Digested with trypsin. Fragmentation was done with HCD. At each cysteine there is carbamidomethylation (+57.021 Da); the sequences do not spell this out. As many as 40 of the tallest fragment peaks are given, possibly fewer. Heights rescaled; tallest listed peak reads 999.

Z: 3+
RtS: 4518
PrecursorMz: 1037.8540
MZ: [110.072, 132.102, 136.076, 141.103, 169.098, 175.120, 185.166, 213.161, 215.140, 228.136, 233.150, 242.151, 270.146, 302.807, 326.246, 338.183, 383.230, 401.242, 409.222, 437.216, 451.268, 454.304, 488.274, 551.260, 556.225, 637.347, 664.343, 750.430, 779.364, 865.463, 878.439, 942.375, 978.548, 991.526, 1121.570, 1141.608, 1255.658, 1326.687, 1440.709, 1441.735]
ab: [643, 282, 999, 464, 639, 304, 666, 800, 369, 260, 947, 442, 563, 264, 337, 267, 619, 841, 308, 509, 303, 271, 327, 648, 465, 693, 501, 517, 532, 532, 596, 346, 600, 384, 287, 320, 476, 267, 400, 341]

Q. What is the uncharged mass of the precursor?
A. The calculation (m/z − 1.00728) × 3 returns 3110.540 Da.

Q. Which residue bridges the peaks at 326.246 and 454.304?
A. Between the peaks lies a gap of 128.058, matching glutamine (Q), for which the residue mass is 128.059.

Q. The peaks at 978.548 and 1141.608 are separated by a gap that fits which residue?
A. Observed difference: 163.060. Matching residue: tyrosine (Y). Residue mass: 163.063.

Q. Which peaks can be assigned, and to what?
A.
175.120	y1 +R
338.183	y2 +Y
451.268	y3 +L
637.347	y4 +W
750.430	y5 +I
865.463	y6 +D
978.548	y7 +I
1141.608	y8 +Y
1255.658	y9 +N
1326.687	y10 +A
213.161	b2 +VI
326.246	b3 +L
454.304	b4 +Q
185.166	a2
228.136	int. IN
242.151	int. LQ
556.225	int. PVEDD
136.076	imm(Y)

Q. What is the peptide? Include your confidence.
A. VILQPVEDDPSSDYINANYIDIWLYR
Confidence: almost certain, 99%

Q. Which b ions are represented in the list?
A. b2, b3 and b4.

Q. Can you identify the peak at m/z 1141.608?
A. Identity of m/z 1141.608: y8 - the last 8 residues (YIDIWLYR), charge 1+.

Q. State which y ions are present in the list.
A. y1, y2, y3, y4, y5, y6, y7, y8, y9 and y10.